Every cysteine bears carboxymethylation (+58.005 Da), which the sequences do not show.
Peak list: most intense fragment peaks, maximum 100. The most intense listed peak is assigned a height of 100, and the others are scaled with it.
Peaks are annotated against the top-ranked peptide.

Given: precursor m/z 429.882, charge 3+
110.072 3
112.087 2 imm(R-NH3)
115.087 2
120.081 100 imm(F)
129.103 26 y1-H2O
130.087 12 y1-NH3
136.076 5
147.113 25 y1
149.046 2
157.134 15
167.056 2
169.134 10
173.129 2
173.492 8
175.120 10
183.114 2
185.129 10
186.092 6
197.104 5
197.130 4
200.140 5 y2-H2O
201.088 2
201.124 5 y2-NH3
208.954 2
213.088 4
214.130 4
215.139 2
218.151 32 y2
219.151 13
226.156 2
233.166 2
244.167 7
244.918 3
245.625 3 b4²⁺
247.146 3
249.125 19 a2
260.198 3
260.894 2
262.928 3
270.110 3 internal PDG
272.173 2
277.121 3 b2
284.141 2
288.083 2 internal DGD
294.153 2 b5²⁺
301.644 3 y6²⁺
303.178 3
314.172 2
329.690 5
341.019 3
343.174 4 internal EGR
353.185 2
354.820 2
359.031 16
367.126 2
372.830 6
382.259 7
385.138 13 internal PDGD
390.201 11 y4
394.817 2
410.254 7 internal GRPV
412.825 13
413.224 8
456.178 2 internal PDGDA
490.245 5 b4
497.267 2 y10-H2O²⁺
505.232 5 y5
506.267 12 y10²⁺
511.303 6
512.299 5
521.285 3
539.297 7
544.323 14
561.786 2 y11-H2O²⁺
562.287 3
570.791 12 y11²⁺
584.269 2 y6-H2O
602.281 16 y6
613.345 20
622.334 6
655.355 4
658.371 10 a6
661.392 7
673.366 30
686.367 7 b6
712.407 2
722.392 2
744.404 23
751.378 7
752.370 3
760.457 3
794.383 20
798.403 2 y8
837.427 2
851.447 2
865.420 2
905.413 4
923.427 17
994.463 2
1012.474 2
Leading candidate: FEGRPVPDGDAK
Certainty: 99%
Mods: none
Molecular formula: C56H86N16O19
Share of listed intensity explained: 46%
Cleavages seen: 9 of 11
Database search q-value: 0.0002
Observed mass: 1286.624 Da

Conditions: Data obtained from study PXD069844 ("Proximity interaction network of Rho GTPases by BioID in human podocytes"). Material from Homo sapiens was analysed. Sample details: material: immortalized podocytes, streptavidin pulldown; treatment: BioID bait Rac1; genotype: nucleotide-free mutant. Protein cleavage by trypsin. For these measurements the instrument was Orbitrap Fusion.